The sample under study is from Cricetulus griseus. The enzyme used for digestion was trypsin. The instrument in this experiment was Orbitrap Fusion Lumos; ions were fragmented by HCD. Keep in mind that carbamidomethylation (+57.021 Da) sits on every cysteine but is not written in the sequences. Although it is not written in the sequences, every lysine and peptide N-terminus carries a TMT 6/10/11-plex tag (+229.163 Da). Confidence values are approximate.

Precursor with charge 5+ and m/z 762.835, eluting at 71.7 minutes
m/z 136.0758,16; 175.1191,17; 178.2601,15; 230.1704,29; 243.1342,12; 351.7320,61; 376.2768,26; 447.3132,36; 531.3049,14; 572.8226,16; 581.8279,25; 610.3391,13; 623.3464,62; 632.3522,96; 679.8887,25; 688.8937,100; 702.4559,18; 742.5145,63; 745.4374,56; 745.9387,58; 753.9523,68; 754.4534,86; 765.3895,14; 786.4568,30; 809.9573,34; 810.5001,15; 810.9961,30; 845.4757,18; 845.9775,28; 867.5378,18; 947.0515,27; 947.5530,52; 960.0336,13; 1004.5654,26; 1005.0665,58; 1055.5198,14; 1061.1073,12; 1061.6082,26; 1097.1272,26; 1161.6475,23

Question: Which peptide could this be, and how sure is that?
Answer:
  KDGSASGTTLLEALDCILPPTRPTDKPLR - firm

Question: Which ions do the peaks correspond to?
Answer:
175.1191  y1+
230.1704  whole tag
243.1342  internal-LE
351.7320  b2++
531.3049  b7++
572.8226  b8-H2O++
581.8279  b8++
623.3464  b9-H2O++
632.3522  b9++
679.8887  b10-H2O++
688.8937  b10++
702.4559  b2+
742.5145  y4+
745.4374  b11++
745.9387  b11++ M+1
753.9523  y11++
754.4534  y11++ M+1
809.9573  b12++
810.5001  y12++
845.4757  b13++
845.9775  b13++ M+1
947.0515  y14++
947.5530  y14++ M+1
1061.1073  y16++
1061.6082  b7+

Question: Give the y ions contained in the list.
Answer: y1, y4, y11, y12, y14 and y16.

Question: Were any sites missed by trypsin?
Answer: 1, C-terminal to K1.

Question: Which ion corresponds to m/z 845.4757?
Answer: The peak at m/z 845.4757 is b13++: the first 13 residues (KDGSASGTTLLEA), charge 2+.

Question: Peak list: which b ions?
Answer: b2, b7, b8, b9, b10, b11, b12 and b13.